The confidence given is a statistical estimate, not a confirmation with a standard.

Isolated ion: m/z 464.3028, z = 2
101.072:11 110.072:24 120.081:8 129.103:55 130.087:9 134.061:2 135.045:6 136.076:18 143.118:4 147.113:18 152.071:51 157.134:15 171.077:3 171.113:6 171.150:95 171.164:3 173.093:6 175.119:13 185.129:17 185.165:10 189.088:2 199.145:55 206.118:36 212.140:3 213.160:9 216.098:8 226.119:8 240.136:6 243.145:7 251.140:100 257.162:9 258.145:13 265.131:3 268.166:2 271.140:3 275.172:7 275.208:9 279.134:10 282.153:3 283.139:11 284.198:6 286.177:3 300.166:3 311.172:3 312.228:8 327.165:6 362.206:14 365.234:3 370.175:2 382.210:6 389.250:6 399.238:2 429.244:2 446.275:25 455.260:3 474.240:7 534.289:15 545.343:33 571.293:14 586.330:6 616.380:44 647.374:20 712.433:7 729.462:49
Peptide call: VVLAVGNKK
Confidence in the match: 99%
Also possible: none close
PTMs: none; Chemical formula: C42H78N12O11; Monoisotopic mass: 926.5913 Da; Share of listed intensity explained: 45%; Backbone bonds with an ion: 7 of 8; From protein: Nucleolar protein 56 (NCU06943, Q7S0H3); Residues: 222-230; Protein's organism: Neurospora crassa
Peak labels:
171.150	a2
129.103	y1-18
199.145	b2
729.462	y7
616.380	y6
545.343	y5
446.275	y4
147.113	y1
275.208	y2
130.087	y1-17
312.228	b3
712.433	y7-17
389.250	y3
284.198	internal VLA
300.166	internal GNK
271.140	internal VGN
365.234	y7(2+)
429.244	y4-17
399.238	internal VGNK

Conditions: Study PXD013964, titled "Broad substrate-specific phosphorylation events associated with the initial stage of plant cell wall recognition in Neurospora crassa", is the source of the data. This sample is of Neurospora crassa origin. Sample conditions: strain: FGSC 2489; genotype: wild type; medium: Vogel's salts, pre-grown on 2% sucrose; treatment: D-xylose; dose: 2 mM; time: 2 minute. Digestion was done with trypsin. MS/MS acquired on Q Exactive.